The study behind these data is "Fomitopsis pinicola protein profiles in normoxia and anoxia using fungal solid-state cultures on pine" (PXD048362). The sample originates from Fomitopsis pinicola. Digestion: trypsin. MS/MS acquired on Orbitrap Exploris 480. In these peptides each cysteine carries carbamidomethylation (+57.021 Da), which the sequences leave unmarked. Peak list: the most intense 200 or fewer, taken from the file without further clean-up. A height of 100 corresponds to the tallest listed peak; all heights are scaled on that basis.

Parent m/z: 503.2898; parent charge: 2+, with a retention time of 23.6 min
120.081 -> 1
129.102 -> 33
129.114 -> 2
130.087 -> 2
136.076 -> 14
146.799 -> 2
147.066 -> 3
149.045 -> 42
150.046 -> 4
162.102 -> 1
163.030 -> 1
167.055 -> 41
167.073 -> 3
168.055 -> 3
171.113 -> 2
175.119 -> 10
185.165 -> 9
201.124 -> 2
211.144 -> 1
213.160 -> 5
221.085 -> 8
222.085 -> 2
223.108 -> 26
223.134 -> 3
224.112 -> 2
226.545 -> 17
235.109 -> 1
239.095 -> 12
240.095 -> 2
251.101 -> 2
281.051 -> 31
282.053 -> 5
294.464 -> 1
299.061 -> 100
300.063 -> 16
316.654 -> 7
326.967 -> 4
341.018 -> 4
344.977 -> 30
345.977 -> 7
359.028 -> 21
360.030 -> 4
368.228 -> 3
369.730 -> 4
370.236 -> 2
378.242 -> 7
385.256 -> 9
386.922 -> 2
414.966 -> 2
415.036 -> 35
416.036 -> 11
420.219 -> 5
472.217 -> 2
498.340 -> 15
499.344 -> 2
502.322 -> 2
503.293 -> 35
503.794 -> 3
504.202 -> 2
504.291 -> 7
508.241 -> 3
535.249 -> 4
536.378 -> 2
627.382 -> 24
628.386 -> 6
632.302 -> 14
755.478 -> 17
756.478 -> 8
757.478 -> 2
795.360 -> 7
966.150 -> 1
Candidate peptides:
1. SYKELPIR [near certain]
Mods: none | Formula: C46H76N12O13 | Calculated monoisotopic mass: 1004.5655 Da | Precursor mass error: -0.4 ppm | Bonds covered: 5 of 7 | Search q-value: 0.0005 | Observed mass: 1004.565 Da | Order not fixed by the main ion series: S1-Y2, P6-I7
Peak annotations: 129.114 is immonium R; 136.076 is immonium Y; 175.119 is y1; 223.108 is a2; 224.112 is a2 13C; 251.101 is b2; 368.228 is y3-NH3; 369.730 is y6-NH3²⁺; 378.242 is y6²⁺; 385.256 is y3; 498.340 is y4; 499.344 is y4 13C; 503.293 is precursor²⁺; 503.794 is precursor²⁺ 13C; 508.241 is b4; 627.382 is y5; 628.386 is y5 13C; 755.478 is y6; 756.478 is y6 13C; 757.478 is y6 13C2
Likely interfering peptide: VIYPDGSTR/2 at m/z 504.26, with 213.160 is b2; 420.219 is y4; 535.249 is y5; 632.302 is y6; 795.360 is y7